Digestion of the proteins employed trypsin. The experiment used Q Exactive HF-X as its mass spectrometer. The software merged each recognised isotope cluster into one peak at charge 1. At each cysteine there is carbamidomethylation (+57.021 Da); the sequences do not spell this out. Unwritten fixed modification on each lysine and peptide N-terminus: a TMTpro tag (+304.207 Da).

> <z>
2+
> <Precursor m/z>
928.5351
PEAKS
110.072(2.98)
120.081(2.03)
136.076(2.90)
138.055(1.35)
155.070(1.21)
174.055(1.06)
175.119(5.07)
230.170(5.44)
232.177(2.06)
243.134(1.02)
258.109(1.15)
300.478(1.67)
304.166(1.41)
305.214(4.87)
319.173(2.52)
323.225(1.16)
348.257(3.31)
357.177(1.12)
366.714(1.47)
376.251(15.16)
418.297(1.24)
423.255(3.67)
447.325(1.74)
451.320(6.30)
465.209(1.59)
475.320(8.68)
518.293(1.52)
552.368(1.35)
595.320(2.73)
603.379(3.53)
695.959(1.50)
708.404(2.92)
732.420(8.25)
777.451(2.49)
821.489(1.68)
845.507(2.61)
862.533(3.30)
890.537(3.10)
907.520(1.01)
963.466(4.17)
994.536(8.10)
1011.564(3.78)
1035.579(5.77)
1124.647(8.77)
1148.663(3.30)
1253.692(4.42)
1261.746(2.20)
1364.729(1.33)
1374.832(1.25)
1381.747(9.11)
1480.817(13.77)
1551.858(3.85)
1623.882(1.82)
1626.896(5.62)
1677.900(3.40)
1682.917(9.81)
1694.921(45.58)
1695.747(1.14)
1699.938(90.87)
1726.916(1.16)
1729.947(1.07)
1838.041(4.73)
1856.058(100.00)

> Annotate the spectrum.
175.119 y1 +R
319.173 y3 +GS
595.320 y5 +LY
708.404 y6 +L
821.489 y7 +I
1011.564 y8 +W[Trp->Kynurenin]
1124.647 y9 +L
1253.692 y10 +E
1381.747 y11 +Q
1480.817 y12 +V
376.251 b1 +A
475.320 b2 +V
603.379 b3 +Q
732.420 b4 +E
845.507 b5 +L
1035.579 b6 +W[Trp->Kynurenin]
1148.663 b7 +I
1261.746 b8 +L
1374.832 b9 +L
465.209 y4-NH3
994.536 y8-NH3
1364.729 y11-NH3
348.257 a1
447.325 a2
1856.058 precursor
357.177 int(VQE)
136.076 imm Y
305.214 intact tag

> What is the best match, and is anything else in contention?
AVQELW[Trp->Kynurenin]ILLYGSR
Assignment confidence: 90%

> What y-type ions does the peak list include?
y1, y3, y5, y6, y7, y8, y9, y10, y11 and y12.

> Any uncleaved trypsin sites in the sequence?
No missed cleavages.

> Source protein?
Enoyl-CoA delta isomerase 1, mitochondrial (ECI1, A0A9F2R561), residues 42 to 54.

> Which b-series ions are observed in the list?
b1, b2, b3, b4, b5, b6, b7, b8 and b9.